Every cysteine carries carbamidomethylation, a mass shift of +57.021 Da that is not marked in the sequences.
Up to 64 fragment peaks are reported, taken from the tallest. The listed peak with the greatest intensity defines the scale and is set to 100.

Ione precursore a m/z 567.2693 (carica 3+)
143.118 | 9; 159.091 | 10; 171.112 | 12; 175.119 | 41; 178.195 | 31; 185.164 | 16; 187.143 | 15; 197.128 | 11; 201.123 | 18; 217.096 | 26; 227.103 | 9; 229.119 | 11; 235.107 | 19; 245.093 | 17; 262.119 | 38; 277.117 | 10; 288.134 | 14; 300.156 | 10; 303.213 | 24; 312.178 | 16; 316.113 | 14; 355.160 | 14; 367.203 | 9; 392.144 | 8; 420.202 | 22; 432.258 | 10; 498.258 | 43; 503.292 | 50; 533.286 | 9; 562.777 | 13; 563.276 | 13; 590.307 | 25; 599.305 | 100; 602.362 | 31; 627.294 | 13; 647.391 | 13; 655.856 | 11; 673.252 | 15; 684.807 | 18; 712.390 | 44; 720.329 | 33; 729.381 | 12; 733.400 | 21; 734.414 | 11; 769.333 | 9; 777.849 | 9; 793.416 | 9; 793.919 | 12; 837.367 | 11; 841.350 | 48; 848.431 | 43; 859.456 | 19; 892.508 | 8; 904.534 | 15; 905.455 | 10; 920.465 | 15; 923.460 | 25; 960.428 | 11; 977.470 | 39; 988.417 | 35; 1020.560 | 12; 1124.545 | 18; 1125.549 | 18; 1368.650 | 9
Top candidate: DFSHEGPAFLTWHR
Estimated probability: 0.99
PTMs: none | Formula: C79H106N22O21 | Calculated monoisotopic mass: 1698.7903 Da | Explained intensity: 34% | Cleavages seen: 7 of 13 | Taxon: Homo sapiens | Neutral mass: 1698.786 Da
Identified fragments: immonium W at 159.091, y1 at 175.119, a2 at 235.107, b2-H2O at 245.093, y4++ at 300.156, y2 at 312.178, internal EGPA at 355.160, y3 at 498.258, y4 at 599.305, b6 at 673.252, y5 at 712.390, b8 at 841.350, y6 at 859.456, a9 at 960.428, b9 at 988.417

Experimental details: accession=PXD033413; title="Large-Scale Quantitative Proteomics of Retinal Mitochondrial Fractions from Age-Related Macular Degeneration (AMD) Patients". Organism(s): Homo sapiens. Sample conditions: material: retinal pigment epithelium, organelle-enriched fraction; clinical group: early AMD (Minnesota Grading System stage 2). The protease here was trypsin. Analysis was carried out on Orbitrap Fusion Lumos.